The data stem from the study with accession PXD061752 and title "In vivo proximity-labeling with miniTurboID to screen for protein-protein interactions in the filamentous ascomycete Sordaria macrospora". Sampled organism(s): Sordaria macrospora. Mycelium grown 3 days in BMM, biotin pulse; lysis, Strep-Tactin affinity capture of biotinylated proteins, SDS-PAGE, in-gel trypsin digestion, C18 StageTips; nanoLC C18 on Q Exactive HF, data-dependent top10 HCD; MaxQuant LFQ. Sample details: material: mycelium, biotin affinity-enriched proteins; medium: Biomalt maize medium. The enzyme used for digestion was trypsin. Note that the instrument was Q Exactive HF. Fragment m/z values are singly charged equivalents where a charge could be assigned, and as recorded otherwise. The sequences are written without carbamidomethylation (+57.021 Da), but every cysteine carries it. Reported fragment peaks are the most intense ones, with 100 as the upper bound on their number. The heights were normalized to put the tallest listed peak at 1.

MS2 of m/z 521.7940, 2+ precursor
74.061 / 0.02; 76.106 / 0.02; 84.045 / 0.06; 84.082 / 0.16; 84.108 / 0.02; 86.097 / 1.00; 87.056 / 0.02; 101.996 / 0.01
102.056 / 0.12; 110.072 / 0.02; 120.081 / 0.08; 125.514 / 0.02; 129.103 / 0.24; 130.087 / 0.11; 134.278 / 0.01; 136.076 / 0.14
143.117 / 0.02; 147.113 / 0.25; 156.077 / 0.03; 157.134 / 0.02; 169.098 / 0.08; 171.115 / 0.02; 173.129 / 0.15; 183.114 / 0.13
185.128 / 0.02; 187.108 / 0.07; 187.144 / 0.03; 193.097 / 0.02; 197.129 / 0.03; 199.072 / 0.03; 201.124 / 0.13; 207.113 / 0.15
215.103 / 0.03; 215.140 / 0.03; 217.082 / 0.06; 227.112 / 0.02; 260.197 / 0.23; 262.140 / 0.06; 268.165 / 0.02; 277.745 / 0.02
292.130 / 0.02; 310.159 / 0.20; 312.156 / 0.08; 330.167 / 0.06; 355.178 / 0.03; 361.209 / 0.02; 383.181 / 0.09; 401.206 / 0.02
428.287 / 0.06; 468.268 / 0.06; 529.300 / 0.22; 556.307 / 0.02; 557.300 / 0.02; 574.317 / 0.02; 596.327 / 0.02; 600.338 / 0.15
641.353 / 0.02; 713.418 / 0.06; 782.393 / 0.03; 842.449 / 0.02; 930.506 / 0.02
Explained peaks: 147.113: y1; 262.140: y2; 361.209: y3; 529.300: y5; 600.338: y6; 713.418: y7; 201.124: b2; 330.167: b3; 129.103: y1-H2O; 130.087: y1-NH3; 183.114: b2-H2O; 312.156: b3-H2O; 173.129: a2; 143.117: int AV-CO; 157.134: int IA-CO; 169.098: int AP; 171.115: int AV; 185.128: int IA; 187.108: int VD-CO; 199.072: int SE-H2O; 215.103: int VD; 217.082: int SE; 268.165: int PAV; 401.206: int SEIA; 84.045: immonium E-H2O; 84.082: immonium K-NH3; 86.097: immonium L/I; 102.056: immonium E
Peptide: LSEIAPAVDK
Confidence: firm, 99%
Molecular formula: C46H79N11O16 | Monoisotopic mass: 1041.5706 Da | Mass error: +2.7 ppm | Matched intensity: 69% | Species: Sordaria macrospora | Measured neutral mass: 1041.573 Da